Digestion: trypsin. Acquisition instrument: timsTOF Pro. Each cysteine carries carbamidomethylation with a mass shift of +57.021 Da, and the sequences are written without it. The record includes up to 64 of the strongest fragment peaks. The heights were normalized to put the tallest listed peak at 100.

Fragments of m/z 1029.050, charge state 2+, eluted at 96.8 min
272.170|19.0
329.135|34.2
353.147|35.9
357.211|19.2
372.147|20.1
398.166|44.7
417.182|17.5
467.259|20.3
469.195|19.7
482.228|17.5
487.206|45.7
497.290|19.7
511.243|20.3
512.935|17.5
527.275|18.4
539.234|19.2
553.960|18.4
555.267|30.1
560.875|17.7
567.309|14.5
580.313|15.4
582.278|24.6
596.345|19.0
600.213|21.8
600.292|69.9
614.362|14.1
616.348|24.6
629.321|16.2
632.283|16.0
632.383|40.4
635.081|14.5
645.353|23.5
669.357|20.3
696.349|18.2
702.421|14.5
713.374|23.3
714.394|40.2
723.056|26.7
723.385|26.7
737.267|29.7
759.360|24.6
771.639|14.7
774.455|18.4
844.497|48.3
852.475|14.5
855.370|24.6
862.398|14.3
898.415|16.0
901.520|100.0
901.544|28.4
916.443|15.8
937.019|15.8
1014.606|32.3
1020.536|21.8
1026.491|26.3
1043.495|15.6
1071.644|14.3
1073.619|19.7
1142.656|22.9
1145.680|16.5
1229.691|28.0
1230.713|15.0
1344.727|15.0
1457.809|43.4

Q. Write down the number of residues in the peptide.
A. 21 residues.

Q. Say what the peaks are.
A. 272.17 -> y2+ +PR, 702.42 -> y6+, 844.50 -> y8+ +AA, 901.52 -> y9+ +G, 1014.61 -> y10+ +L, 1071.64 -> y11+ +G, 1142.66 -> y12+ +A, 1229.69 -> y13+ +S, 1344.73 -> y14+ +D, 1457.81 -> y15+ +L, 487.21 -> b5+, 600.29 -> b6+ +L, 713.37 -> b7+ +L, 1043.50 -> b11+, 614.36 -> y5-NH3+, 398.17 -> b4-H2O+, 469.20 -> b5-H2O+, 582.28 -> b6-H2O+, 696.35 -> b7-NH3+, 898.42 -> b9-NH3+, 1026.49 -> b11-NH3+, 1020.54 -> prec-NH3++, 357.21 -> int TAAL

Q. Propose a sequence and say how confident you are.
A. DQTAALLDSAGLGAAALFVPR, probability 0.99

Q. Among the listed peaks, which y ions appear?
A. y2, y6, y8, y9, y10, y11, y12, y13, y14 and y15.